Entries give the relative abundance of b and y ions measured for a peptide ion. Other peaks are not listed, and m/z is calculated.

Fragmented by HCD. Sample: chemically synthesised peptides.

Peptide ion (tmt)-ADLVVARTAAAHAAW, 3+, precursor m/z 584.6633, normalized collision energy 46
1) (205.097, 19) <y1>
2) (276.134, 6) <y2>
3) (301.207, 6) <b1>
4) (416.234, 35) <b2>
5) (477.800, 8) <b7²⁺>
6) (528.324, 7) <b8²⁺>
7) (529.318, 18) <b3>
8) (563.843, 28) <b9²⁺>
9) (599.361, 100) <b10²⁺>
10) (628.387, 24) <b4>
11) (634.880, 78) <b11²⁺>
12) (703.409, 2) <b12²⁺>
13) (727.455, 14) <b5>
14) (798.492, 6) <b6>
15) (1197.715, 2) <b10>

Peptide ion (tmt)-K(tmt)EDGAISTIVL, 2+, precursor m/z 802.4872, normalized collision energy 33
1) (231.170, 8) <y2>
2) (480.282, 8) <b5²⁺>
3) (536.824, 19) <b6²⁺>
4) (580.340, 26) <b7²⁺>
5) (630.864, 100) <b8²⁺>
6) (687.406, 86) <b9²⁺>
7) (736.940, 52) <b10²⁺>
8) (831.498, 4) <b3>
9) (959.556, 3) <b5>
10) (1072.640, 4) <b6>
11) (1159.672, 2) <b7>
12) (1260.720, 4) <b8>
13) (1373.804, 2) <b9>

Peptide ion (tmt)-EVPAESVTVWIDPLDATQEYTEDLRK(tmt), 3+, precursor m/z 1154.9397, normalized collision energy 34
1) (323.234, 27) <y3²⁺>
2) (359.213, 38) <b1>
3) (376.276, 7) <y1>
4) (458.281, 48) <b2>
5) (577.324, 5) <y7²⁺>
6) (626.371, 6) <b4>
7) (645.461, 19) <y3>
8) (755.414, 21) <b5>
9) (756.399, 4) <y10²⁺>
10) (791.917, 45) <y11²⁺>
11) (842.446, 17) <b6>
12) (849.431, 5) <y12²⁺>
13) (941.514, 20) <b7>
14) (954.499, 100) <y14²⁺>
15) (990.578, 5) <y6>
16) (1012.013, 6) <y15²⁺>
17) (1042.562, 18) <b8>
18) (1068.555, 7) <y16²⁺>
19) (1141.630, 25) <b9>
20) (1153.641, 4) <y7>
21) (1161.594, 15) <y17²⁺>
22) (1282.684, 5) <y8>
23) (1327.710, 5) <b10>
24) (1503.269, 6) <y24²⁺>
25) (1555.821, 14) <b12>
26) (1582.827, 5) <y11>